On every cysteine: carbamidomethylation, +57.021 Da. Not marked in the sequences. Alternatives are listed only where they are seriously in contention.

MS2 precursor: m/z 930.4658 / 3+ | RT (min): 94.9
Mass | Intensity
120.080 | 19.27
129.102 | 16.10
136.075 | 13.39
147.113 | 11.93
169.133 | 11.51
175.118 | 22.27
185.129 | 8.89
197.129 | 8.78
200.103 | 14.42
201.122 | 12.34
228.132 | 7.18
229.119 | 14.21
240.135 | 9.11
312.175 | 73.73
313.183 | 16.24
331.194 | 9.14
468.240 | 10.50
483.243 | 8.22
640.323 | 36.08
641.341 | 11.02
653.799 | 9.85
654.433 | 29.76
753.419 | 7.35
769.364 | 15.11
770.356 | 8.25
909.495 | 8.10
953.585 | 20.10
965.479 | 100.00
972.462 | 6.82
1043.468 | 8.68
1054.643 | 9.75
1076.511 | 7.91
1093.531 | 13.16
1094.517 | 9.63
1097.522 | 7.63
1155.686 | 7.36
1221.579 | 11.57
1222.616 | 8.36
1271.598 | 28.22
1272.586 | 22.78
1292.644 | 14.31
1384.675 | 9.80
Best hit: [Gln->pyro-Glu]-QKEVNENFAIDLIAQQPVNEVDHR
Est. probability: 99%
Molecular formula: C121H189N35O41 | Calculated mass: 2788.3780 Da | Precursor error: -0.9 ppm | Matched intensity: 62% | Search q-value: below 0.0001 | From protein: NADH dehydrogenase [ubiquinone] iron-sulfur protein 6, mitochondrial (Ndufs6, M0RAX2) | Observed mass: 2788.376 Da
Ion assignments: 120.080 = immonium F, 169.133 = int. PV-CO, 175.118 = y1, 185.129 = int. AI, 197.129 = int. PV, 200.103 = int. AQ, 201.122 = int. EV-CO, 229.119 = int. EV, 240.135 = b2, 312.175 = y2, 468.240 = b4, 483.243 = y8^2, 769.364 = y6, 909.495 = y16^2, 965.479 = y8, 1043.468 = b9, 1076.511 = y9-NH3, 1093.531 = y9, 1221.579 = y10, 1271.598 = b11, 1292.644 = y11, 1384.675 = b12

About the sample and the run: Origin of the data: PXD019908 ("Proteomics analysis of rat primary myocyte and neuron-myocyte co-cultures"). organism=Rattus norvegicus. Protease used: trypsin. MS instrument: Q Exactive.